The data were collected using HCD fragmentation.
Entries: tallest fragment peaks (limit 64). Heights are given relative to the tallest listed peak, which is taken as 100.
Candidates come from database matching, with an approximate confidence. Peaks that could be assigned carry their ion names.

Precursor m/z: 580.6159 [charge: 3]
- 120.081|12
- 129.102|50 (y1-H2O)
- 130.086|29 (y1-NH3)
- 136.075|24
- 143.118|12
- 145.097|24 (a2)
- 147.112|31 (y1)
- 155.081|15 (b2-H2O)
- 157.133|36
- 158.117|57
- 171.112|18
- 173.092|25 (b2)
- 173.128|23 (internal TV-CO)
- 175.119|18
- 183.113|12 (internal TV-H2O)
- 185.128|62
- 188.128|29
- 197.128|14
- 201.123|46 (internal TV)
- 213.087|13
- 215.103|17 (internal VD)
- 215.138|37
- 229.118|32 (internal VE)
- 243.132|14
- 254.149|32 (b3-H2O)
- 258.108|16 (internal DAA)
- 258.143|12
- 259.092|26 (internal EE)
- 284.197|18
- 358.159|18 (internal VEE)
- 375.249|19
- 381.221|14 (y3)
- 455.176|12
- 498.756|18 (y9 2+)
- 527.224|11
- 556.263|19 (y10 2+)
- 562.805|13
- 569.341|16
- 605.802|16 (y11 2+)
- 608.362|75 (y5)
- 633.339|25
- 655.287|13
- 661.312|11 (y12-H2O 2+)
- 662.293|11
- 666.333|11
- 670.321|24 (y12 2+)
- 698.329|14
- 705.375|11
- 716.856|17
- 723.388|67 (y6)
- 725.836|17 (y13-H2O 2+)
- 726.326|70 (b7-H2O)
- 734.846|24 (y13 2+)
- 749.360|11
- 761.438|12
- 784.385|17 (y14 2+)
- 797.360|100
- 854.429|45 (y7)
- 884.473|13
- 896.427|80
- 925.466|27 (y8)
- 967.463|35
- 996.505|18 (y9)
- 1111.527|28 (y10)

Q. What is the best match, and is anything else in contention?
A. ATVEEVDAAMN[Deamidated]ARPHK (0.99)

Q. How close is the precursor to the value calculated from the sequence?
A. m/z (calc) = 580.6176; error = -2.8 ppm.